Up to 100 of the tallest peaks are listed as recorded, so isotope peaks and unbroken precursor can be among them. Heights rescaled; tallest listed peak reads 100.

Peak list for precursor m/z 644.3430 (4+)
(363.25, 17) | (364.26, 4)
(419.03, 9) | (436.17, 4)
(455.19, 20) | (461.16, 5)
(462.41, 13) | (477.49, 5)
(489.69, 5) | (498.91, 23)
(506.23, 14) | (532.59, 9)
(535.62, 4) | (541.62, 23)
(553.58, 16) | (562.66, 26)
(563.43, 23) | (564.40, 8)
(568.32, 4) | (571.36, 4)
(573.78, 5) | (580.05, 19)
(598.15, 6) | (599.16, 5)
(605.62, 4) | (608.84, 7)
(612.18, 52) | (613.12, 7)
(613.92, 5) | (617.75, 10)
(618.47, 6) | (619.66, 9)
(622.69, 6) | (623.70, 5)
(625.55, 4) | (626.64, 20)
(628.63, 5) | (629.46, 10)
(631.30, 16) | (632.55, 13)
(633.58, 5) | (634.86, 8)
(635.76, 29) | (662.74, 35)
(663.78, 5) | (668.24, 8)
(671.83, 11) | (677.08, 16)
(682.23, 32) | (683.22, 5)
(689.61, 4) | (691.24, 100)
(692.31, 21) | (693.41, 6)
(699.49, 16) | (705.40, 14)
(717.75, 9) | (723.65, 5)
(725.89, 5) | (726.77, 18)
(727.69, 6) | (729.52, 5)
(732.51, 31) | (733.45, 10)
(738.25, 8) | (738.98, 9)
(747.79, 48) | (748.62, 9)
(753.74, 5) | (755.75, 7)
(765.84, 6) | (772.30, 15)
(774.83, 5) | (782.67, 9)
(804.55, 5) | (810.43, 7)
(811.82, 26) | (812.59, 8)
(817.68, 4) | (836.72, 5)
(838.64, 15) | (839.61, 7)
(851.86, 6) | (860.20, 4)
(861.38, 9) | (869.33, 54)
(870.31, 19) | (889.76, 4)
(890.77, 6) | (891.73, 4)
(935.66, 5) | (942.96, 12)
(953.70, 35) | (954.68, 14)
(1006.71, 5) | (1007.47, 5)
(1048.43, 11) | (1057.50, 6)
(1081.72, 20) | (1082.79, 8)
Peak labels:
363.25,y3+
462.41,y4+
838.64,y7+
953.70,y8+
1081.72,y9+
626.64,y11++
677.08,y12++
726.77,y13++
723.65,b7+
836.72,b8+
419.03,b8++
562.66,b11++
612.18,b12++
662.74,b13++
691.24,b14++
747.79,b15++
811.82,b16++
869.33,b17++
942.96,b18++
682.23,b14-H2O++
1048.43,b20-H2O++
541.62,y9++ or b16+++
553.58,b5+ or b11-H2O++
705.40,b20+++ or b7-H2O+
364.26,y3+ M+1
839.61,y7+ M+1
954.68,y8+ M+1
1082.79,y9+ M+1
Rank 1: KSHAEGLLSSLVTGLQDFQTVTDK
ID confidence: high, 99%
Modifications: none
Molecular formula: C112H184N30O39
Mass error: +3.6 ppm
Explained intensity: 51%
Taxon: Selaginella moellendorffii
Precursor neutral mass: 2573.343 Da
Stretches of unproven order: K1-L7, S9-L11, Q19-T20, T22-K24

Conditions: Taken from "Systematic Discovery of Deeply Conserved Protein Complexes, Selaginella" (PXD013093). Sample from Selaginella moellendorffii. Sample conditions: run type: fraction series; material: green tissue; extract: native protein extract, size exclusion chromatography; fraction: SEC fraction 26. The protease here was trypsin. MS used: Orbitrap Fusion Lumos. Low-resolution MS/MS; allow 0.5 m/z on fragment masses.